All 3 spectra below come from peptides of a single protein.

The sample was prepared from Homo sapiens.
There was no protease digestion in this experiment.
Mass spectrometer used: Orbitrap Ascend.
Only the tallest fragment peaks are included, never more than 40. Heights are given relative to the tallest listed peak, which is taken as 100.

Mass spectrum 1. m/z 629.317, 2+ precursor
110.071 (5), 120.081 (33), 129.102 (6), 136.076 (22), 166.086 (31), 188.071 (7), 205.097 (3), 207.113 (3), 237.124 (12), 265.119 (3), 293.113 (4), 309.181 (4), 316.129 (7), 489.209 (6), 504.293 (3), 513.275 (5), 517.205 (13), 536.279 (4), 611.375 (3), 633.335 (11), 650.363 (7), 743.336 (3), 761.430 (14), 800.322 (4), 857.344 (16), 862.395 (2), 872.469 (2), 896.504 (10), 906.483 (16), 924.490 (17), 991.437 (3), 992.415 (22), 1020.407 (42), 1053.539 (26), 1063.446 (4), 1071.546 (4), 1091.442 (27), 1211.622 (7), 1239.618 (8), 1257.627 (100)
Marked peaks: 205.097 [y1] | 504.293 [b4] | 633.335 [b5] | 761.430 [b6] | 924.490 [b7] | 1053.539 [b8] | 316.129 [y2-H2O] | 906.483 [b7-H2O] | 896.504 [a7] | 1257.627 [precursor] | 136.076 [imm(Y)]
Peptide candidates:
* RYLAEKYEW (very high, 99%)
Looks chimeric with: SEYHPADGYAF/2 at m/z 628.77, with 166.086 [y1] | 237.124 [y2] | 517.205 [b4] | 800.322 [b7] | 857.344 [b8] | 1020.407 [b9] | 1091.442 [b10]

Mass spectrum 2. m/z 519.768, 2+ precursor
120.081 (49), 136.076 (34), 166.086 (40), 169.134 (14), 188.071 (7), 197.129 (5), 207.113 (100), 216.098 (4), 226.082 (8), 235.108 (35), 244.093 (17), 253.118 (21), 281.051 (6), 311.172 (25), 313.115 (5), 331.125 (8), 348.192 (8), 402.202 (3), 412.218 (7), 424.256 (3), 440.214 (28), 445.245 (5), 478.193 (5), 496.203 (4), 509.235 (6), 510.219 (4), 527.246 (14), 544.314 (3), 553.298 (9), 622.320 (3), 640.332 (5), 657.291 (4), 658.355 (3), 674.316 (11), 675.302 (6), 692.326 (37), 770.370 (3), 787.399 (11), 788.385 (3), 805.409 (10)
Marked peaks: 235.108 [b2] | 348.192 [b3] | 445.245 [b4] | 544.314 [b5] | 658.355 [b6] | 787.399 [b7] | 478.193 [y4-NH3] | 674.316 [y6-NH3] | 770.370 [b7-NH3] | 207.113 [a2] | 169.134 [internal-PV-CO] | 197.129 [internal-PV] | 216.098 [internal-NE-CO] | 226.082 [internal-NE-H2O] | 244.093 [internal-NE] | 311.172 [internal-PVN] | 313.115 [internal-NES-H2O] | 331.125 [internal-NES] | 424.256 [internal-LPVN] | 440.214 [internal-PVNE] | 527.246 [internal-PVNES] | 120.081 [imm(F)] | 136.076 [imm(Y)]
Peptide candidates:
* AYLPVNESF-(-0.98) (very high, 99%)

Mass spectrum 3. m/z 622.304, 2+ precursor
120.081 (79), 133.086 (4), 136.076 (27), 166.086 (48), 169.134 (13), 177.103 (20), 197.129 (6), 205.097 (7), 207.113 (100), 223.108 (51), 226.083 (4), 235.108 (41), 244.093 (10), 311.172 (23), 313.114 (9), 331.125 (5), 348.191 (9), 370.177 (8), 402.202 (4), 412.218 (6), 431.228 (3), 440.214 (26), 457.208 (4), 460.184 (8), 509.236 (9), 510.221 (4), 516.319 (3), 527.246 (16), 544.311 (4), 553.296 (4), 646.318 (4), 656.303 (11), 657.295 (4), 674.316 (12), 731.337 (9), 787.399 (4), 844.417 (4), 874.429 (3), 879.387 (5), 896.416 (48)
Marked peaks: 166.086 [y1] | 223.108 [y2] | 370.177 [y3] | 457.208 [y4] | 896.416 [y8] | 235.108 [b2] | 348.191 [b3] | 544.311 [b5] | 787.399 [b7] | 874.429 [b8] | 205.097 [y2-H2O] | 879.387 [y8-NH3] | 207.113 [a2] | 516.319 [a5] | 169.134 [internal-PV-CO] | 197.129 [internal-PV] | 226.083 [internal-NE-H2O] | 244.093 [internal-NE] | 311.172 [internal-PVN] | 313.114 [internal-NES-H2O] | 331.125 [internal-NES] | 440.214 [internal-PVNE] | 527.246 [internal-PVNES] | 674.316 [internal-PVNESF] | 120.081 [imm(F)] | 136.076 [imm(Y)]
Peptide candidates:
* AYLPVNESFGF (very high, 99%)

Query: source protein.
Elongation factor 2 (EEF2, P13639).

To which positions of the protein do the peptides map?
RYLAEKYEW (633-641), AYLPVNESF (786-794), AYLPVNESFGF (786-796).

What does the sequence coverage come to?
Coverage: 20 of 858 residues, 2%.